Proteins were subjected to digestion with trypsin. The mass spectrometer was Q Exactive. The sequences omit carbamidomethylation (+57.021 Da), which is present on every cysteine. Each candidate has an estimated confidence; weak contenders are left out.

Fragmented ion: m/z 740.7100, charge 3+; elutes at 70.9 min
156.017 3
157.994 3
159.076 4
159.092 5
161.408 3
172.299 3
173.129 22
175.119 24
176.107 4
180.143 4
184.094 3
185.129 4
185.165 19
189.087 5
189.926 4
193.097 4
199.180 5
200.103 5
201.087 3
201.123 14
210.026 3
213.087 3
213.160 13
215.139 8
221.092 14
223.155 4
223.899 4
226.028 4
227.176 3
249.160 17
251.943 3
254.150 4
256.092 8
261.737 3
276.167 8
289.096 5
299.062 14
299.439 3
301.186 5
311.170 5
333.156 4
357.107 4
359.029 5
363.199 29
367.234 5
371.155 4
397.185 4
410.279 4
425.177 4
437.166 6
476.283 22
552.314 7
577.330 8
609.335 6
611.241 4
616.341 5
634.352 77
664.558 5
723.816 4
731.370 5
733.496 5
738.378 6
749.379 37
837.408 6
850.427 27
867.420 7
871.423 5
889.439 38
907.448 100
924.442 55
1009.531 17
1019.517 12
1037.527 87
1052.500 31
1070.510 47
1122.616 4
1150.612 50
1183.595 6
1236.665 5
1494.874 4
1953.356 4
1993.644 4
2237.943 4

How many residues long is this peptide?
Peptide length = 21 residues.

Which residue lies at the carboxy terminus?
R = arginine.

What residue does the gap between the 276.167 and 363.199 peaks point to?
The difference is 87.032, which corresponds to serine (S), residue mass 87.032.

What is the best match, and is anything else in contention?
- SILTHGEEGLLYGTDGTISTR, 0.99

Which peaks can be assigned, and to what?
175.119  y1
276.167  y2
363.199  y3
476.283  y4
577.330  y5
634.352  y6
749.379  y7
850.427  y8
907.448  y9
1070.510  y10
1183.595  y11
201.123  b2
552.314  b5
609.335  b6
738.378  b7
867.420  b8
924.442  b9
1037.527  b10
1150.612  b11
616.341  y6-H2O
731.370  y7-H2O
889.439  y9-H2O
1052.500  y10-H2O
1019.517  b10-H2O
173.129  a2
1009.531  a10
1122.616  a11
159.076  internal GT
189.087  internal ST
193.097  internal YG-CO
199.180  internal IL-CO
215.139  internal LT
221.092  internal YG
227.176  internal IL
425.177  internal THGE
437.166  internal YGTD

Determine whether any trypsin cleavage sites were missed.
The peptide contains none.

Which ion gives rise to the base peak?
The peak at m/z 907.448 is y9: the last 9 residues (GTDGTISTR), charge 1+.